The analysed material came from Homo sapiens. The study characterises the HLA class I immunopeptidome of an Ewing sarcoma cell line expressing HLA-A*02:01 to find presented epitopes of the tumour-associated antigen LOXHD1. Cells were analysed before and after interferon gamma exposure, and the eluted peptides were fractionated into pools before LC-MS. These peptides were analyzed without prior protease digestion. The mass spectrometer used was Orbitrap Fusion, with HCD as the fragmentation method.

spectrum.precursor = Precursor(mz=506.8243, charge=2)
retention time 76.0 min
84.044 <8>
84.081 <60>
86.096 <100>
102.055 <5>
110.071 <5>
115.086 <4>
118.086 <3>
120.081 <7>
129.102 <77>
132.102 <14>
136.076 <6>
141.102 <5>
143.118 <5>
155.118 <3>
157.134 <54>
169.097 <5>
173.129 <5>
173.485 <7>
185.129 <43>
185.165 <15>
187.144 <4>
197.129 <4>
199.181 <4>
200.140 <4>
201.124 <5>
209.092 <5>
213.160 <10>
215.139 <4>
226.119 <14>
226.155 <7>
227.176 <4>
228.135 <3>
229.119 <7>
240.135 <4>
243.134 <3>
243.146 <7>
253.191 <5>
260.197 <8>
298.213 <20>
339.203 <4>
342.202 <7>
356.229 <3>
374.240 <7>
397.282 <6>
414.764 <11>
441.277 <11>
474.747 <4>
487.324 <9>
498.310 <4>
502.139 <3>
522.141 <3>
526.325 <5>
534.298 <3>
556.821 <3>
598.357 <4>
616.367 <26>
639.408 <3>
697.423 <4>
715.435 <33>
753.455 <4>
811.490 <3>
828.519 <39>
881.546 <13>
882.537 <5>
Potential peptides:
- ALLVELNKI, probability 99%
Elemental formula: C47H85N11O13
Mass error: +1.2 ppm
Intensity explained: 74%
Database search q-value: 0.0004
Source protein: Terminal uridylyltransferase 7 (TUT7, Q5VYS8)
Protein positions: 918-926
Taxon: Homo sapiens
Measured neutral mass: 1011.634 Da
Assignments:
- imm L/I, 86.096
- imm K-NH3, 84.081
- a2, 157.134
- b2, 185.129
- y7, 828.519
- y6, 715.435
- y5, 616.367
- b3, 298.213
- int. LV-CO, 185.165
- y1, 132.102
- b8, 881.546
- b8^2, 441.277
- y7^2, 414.764
- int. LV, 213.160
- y4, 487.324
- y2, 260.197
- imm E-H2O, 84.044
- int. NK, 243.146
- int. LVE, 342.202
- y3, 374.240
- int. VE, 229.119
- b4, 397.282
- b5, 526.325
- imm E, 102.055
- int. VE-CO, 201.124
- y5-H2O, 598.357
- int. LL-CO, 199.181
- y6-H2O, 697.423
- int. LN-CO, 200.140
- b7, 753.455
- int. EL-CO, 215.139
- int. LL, 227.176
- precursor-NH3^2, 498.310
- int. LN, 228.135
- int. EL, 243.134
- y7-NH3, 811.490
- y3-H2O, 356.229
- b6, 639.408